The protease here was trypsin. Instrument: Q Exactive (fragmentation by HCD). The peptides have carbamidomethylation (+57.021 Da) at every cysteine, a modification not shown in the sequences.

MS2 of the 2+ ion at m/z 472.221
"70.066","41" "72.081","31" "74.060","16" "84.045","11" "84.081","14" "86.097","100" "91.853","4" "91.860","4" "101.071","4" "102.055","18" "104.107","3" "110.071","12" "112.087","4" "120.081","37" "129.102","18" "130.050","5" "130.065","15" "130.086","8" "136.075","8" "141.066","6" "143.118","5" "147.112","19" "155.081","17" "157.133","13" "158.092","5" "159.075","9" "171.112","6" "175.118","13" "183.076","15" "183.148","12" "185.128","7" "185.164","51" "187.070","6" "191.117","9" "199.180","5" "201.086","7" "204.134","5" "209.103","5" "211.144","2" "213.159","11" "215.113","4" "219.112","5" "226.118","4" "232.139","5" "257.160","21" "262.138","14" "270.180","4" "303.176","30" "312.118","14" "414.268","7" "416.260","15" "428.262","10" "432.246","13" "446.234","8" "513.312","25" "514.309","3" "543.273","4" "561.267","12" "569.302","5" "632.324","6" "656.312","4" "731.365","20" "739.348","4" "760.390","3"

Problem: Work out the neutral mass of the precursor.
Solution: Take the m/z, subtract 1.00728, multiply what remains by 2, and you get 942.427 Da.

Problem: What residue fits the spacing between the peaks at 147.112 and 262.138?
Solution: The interval measures 115.026 and matches aspartate (D), residue mass 115.027.

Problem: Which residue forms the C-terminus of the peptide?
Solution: That is lysine (K).

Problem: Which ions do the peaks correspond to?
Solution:
* 86.10 = imm(L/I)
* 147.11 = y1
* 102.06 = imm(E)
* 129.10 = y1-H2O
* 155.08 = a2
* 183.08 = b2
* 84.08 = imm(K-NH3)
* 262.14 = y2
* 312.12 = b3
* 432.25 = y4
* 84.05 = a1
* 130.09 = y1-NH3
* 632.32 = y6
* 543.27 = y5-H2O
* 101.07 = imm(Q)

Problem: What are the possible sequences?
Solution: [-17.0265]-QAEAEGLDK
Match probability: 0.99
Runners-up: n/a

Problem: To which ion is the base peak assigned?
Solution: The signal at m/z 86.097 is annotated imm(L/I): the immonium ion of leucine or isoleucine.